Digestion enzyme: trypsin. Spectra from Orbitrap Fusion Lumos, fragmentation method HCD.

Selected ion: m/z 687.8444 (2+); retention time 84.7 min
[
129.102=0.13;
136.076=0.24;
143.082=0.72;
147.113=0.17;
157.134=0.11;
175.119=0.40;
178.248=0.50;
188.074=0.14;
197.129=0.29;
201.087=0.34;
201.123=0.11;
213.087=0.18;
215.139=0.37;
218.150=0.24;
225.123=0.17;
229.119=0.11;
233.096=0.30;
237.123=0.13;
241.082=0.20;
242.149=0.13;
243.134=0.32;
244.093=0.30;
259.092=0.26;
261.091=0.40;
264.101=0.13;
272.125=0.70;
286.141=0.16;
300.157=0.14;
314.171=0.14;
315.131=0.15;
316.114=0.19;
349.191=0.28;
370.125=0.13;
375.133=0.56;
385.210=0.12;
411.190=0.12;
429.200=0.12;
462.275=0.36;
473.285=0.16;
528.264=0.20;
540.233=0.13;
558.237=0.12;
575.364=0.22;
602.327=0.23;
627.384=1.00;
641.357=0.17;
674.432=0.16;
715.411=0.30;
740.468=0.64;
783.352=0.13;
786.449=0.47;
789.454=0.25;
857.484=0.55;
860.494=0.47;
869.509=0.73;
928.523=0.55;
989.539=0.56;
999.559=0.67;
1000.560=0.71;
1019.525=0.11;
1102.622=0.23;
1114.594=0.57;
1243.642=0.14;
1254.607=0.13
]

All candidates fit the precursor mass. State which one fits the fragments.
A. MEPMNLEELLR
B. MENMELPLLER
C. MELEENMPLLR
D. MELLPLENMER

Option B, MENMELPLLER. Matching the b and y ions to the spectrum gives 4 for A, 9 for B, 4 for C and 4 for D.

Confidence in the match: 0.99
Ions assigned:
y1+ 175.119
y5+ 627.384
y6+ 740.468
y7+ 869.509
y8+ 1000.560
y9+ 1114.594
y10+ 1243.642
b2+ 261.091
b3+ 375.133
a2+ 233.096
Further peaks fit a co-eluting peptide: AAELEADVILMAK, 2+, precursor 687.37. Ions: b2+ 143.082, y1+ 147.113, y2+ 218.150, b3+ 272.125, y3+ 349.191, b4+ 385.210, y4+ 462.275, y5+ 575.364, y6+ 674.432, y7+ 789.454, y8+ 860.494, y9+ 989.539, y10+ 1102.622